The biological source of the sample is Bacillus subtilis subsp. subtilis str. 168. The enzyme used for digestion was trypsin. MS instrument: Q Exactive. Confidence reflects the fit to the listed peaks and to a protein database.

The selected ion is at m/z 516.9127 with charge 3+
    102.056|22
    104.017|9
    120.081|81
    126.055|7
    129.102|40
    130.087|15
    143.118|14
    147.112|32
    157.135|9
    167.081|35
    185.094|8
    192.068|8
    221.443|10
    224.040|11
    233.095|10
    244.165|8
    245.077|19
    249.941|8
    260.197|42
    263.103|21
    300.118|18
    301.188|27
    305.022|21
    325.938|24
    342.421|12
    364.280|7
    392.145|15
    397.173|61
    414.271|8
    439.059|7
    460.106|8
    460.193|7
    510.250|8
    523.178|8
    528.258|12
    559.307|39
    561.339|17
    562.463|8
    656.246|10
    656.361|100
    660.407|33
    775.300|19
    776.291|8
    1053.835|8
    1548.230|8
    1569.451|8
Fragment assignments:
* 102.056 = a1
* 120.081 = imm F
* 129.102 = y1-18
* 130.087 = y1-17
* 147.112 = y1
* 233.095 = a2
* 260.197 = y2
* 300.118 = internal PSD
* 392.145 = internal FDE
* 397.173 = internal PPSD
* 559.307 = y5
* 656.361 = y6
Possible sequences:
* EMFDELGAPPSDIK (prob. 90%)
Molecular formula: C68H105N15O24S
Calculated mass: 1547.7178 Da
Explained intensity: 52%
Source protein: 2-oxoglutarate dehydrogenase E1 component (odhA, P23129)
Location: 43-56
Taxon: Bacillus subtilis
Neutral mass: 1547.716 Da
Residues the ladder does not order: E1-A8, P10-D12